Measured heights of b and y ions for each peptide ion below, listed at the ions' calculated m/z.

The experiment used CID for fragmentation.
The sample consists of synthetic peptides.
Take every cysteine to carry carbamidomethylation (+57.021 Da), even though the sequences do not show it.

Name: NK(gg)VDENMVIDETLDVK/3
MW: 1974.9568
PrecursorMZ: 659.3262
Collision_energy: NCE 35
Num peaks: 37
246.181 100 y2+
288.174 30 y5++
350.667 20 b5++
357.188 90 b2+
361.208 220 y3+
407.688 20 b6++
410.208 50 y7++
456.257 130 b3+
466.750 340 y8++
473.208 220 b7++
474.292 200 y4+
516.285 170 y9++
522.743 669 b8++
571.283 160 b4+
575.340 160 y5+
579.285 500 b9++
581.805 50 y10++
636.798 370 b10++
638.826 200 y11++
700.326 50 b5+
701.319 160 b11++
703.348 30 y12++
704.383 170 y6+
751.843 300 b12++
760.861 529 y13++
808.385 270 b13++
810.395 100 y14++
814.369 60 b6+
819.409 659 y7+
865.899 310 b14++
915.433 260 b15++
931.464 50 y15++
932.494 999 y8+
945.409 320 b7+
1031.562 100 y9+
1044.478 200 b8+
1157.562 30 b9+

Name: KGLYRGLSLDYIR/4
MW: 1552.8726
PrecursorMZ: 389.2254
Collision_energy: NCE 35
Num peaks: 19
144.605 10 y2++
175.119 420 y1+
226.137 350 y3++
283.650 220 y4++
288.203 370 y2+
292.508 100 b8+++
309.690 20 b5++
330.203 60 b9+++
340.192 10 y5++
368.545 869 b10+++
394.742 80 b7++
422.900 70 b11+++
438.259 789 b8++
451.266 649 y3+
460.594 30 b12+++
494.801 589 b9++
552.314 999 b10++
566.293 260 y4+
633.846 50 b11++

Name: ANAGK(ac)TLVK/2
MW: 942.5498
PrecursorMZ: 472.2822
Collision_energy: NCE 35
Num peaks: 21
147.113 190 y1+
186.087 480 b2+
246.181 659 y2+
257.124 280 b3+
293.153 20 b6++
314.146 90 b4+
344.224 10 y6++
349.695 30 b7++
359.265 130 y3+
379.742 230 y7++
399.229 140 b8++
436.764 230 y8++
460.313 310 y4+
484.251 30 b5+
585.299 50 b6+
630.419 250 y5+
687.440 959 y6+
698.383 290 b7+
758.477 999 y7+
797.452 380 b8+
872.520 10 y8+

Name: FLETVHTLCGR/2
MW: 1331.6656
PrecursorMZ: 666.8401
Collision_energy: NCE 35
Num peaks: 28
232.140 39 y2+
261.160 176 b2+
303.655 20 y5++
372.185 118 y6++
390.202 118 b3+
392.171 157 y3+
414.716 39 b7++
421.719 39 y7++
471.258 20 b8++
472.243 98 y8++
491.250 98 b4+
505.255 215 y4+
536.764 274 y9++
551.273 39 b9++
579.784 39 b10++
590.318 196 b5+
593.306 118 y10++
606.303 490 y5+
727.377 176 b6+
743.362 999 y6+
828.425 98 b7+
842.430 255 y7+
941.509 98 b8+
943.478 274 y8+
1072.520 157 y9+
1101.540 39 b9+
1158.561 39 b10+
1185.604 39 y10+

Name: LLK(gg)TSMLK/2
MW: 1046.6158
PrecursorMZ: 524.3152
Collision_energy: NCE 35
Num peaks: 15
227.175 150 b2+
260.197 60 y2+
391.237 50 y3+
411.231 500 y6++
451.262 20 b7++
467.773 749 y7++
469.313 450 b3+
478.269 140 y4+
570.361 60 b4+
579.317 599 y5+
657.393 30 b5+
788.433 80 b6+
821.455 999 y6+
901.518 180 b7+
934.539 60 y7+

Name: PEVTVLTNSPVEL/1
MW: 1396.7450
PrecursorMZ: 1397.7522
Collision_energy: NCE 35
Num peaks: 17
427.219 40 b4+
457.266 70 y4+
526.287 80 b5+
544.298 60 y5+
639.371 140 b6+
658.341 30 y6+
740.419 180 b7+
759.388 160 y7+
854.462 330 b8+
872.472 390 y8+
941.494 939 b9+
971.541 50 y9+
1038.547 40 b10+
1072.589 70 y10+
1137.615 320 b11+
1171.657 30 y11+
1266.658 999 b12+

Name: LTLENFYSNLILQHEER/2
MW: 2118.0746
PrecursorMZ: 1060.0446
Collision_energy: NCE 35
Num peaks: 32
304.162 40 y2+
433.204 80 y3+
457.266 20 b4+
570.263 460 y4+
571.309 150 b5+
698.322 400 y5+
701.360 80 y11++
718.377 50 b6+
811.406 999 y6+
831.915 90 y13++
881.440 30 b7+
896.437 130 y14++
908.467 10 b15++
924.490 509 y7+
952.979 230 y15++
968.472 20 b8+
1003.503 70 y16++
1037.574 220 y8+
1082.515 40 b9+
1151.617 250 y9+
1195.599 150 b10+
1238.649 589 y10+
1308.683 100 b11+
1401.712 490 y11+
1421.767 50 b12+
1548.781 130 y12+
1549.826 170 b13+
1662.823 90 y13+
1686.885 60 b14+
1791.866 20 y14+
1815.928 50 b15+
1944.970 40 b16+

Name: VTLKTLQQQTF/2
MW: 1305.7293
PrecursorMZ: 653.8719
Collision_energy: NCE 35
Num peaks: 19
267.134 130 y2+
395.193 40 y3+
442.302 80 b4+
456.779 20 b8++
497.272 10 y8++
520.809 110 b9++
523.251 140 y4+
543.350 30 b5+
553.814 100 y9++
571.332 999 b10++
604.338 10 y10++
764.394 20 y6+
784.493 270 b7+
865.441 90 y7+
912.551 120 b8+
993.536 30 y8+
1040.610 250 b9+
1106.620 20 y9+
1141.658 10 b10+

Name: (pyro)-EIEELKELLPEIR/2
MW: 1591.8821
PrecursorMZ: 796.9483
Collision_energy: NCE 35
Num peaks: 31
288.203 330 y2+
354.166 120 b3+
362.697 140 b6++
417.246 30 y3+
427.219 20 b7++
435.258 20 y7++
483.209 370 b4+
499.306 80 y8++
514.298 999 y4+
540.303 20 b9++
555.848 170 y9++
588.829 20 b10++
596.293 170 b5+
620.369 60 y10++
627.382 559 y5+
653.350 30 b11++
684.890 90 y11++
709.893 60 b12++
724.388 80 b6+
740.466 659 y6+
741.432 210 y12++
853.430 270 b7+
869.509 929 y7+
966.514 200 b8+
997.604 509 y8+
1079.598 160 b9+
1110.688 90 y9+
1176.651 10 b10+
1239.731 10 y10+
1305.694 150 b11+
1418.778 50 b12+

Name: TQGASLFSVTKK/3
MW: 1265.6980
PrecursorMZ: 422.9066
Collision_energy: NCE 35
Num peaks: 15
230.114 140 b2+
281.682 40 y5++
355.216 40 y6++
376.255 40 y3+
411.758 60 y7++
445.204 10 b5+
455.274 20 y8++
475.324 30 y4+
490.792 50 y9++
519.303 999 y10++
558.288 30 b6+
560.803 10 b11++
562.356 100 y5+
583.332 130 y11++
709.424 30 y6+

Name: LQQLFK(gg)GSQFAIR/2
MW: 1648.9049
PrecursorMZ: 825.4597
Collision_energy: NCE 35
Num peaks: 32
242.150 30 b2+
288.203 60 y2+
359.240 110 y3+
370.208 120 b3+
389.714 20 y7++
436.753 10 b6++
465.264 20 b7++
483.293 90 b4+
506.309 210 y4+
510.783 20 y8++
584.317 50 y9++
630.361 110 b5+
634.367 90 y5+
640.859 20 y10++
646.343 10 b10++
681.862 10 b11++
704.888 180 y11++
721.399 170 y6+
738.404 20 b12++
768.918 500 y12++
778.421 999 y7+
872.499 310 b6+
929.520 60 b7+
1016.552 50 b8+
1020.559 450 y8+
1144.611 80 b9+
1167.627 420 y9+
1280.711 200 y10+
1291.679 60 b10+
1362.716 70 b11+
1408.770 110 y11+
1475.801 140 b12+